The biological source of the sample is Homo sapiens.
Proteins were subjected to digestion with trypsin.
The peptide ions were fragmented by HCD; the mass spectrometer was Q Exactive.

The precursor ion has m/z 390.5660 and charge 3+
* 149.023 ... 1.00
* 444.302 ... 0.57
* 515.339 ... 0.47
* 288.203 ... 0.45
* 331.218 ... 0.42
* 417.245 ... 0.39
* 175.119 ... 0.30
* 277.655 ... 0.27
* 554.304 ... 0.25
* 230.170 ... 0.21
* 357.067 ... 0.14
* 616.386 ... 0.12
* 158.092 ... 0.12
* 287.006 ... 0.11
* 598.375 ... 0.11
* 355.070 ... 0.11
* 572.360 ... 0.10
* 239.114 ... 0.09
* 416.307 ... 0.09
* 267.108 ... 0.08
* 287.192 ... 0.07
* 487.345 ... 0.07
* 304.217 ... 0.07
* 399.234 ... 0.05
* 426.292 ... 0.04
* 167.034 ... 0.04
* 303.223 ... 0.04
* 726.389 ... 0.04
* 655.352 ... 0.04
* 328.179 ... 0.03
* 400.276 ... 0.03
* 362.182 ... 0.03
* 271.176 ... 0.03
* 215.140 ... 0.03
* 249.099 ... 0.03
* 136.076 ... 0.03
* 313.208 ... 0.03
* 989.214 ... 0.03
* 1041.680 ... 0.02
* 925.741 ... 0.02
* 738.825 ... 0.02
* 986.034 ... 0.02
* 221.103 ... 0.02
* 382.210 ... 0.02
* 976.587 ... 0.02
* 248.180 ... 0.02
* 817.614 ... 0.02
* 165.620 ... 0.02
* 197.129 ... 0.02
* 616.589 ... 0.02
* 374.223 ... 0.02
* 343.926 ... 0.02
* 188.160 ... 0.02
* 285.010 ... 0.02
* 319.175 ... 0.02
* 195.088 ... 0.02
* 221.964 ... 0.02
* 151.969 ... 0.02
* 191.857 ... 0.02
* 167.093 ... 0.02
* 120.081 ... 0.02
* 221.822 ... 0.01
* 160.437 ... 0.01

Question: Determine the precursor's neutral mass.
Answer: First m/z − 1.00728, then × 3: 1168.676 Da.

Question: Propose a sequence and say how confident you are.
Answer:
* [TMT6plex]-TLATHELR - 0.99

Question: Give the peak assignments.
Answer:
mz,ion
175.119,y1
288.203,y2
417.245,y3
554.304,y4
277.655,y4²⁺
655.352,y5
328.179,y5²⁺
726.389,y6
331.218,b1
444.302,b2
515.339,b3
616.386,b4
158.092,y1-NH3
271.176,y2-NH3
399.234,y3-H2O
319.175,y5-H2O²⁺
426.292,b2-H2O
598.375,b4-H2O
303.223,a1
416.307,a2
487.345,a3
221.103,int. TH-H2O
239.114,int. TH
249.099,int. HE-H2O
267.108,int. HE
230.170,tag ion

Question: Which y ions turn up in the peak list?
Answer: y1, y2, y3, y4, y5 and y6.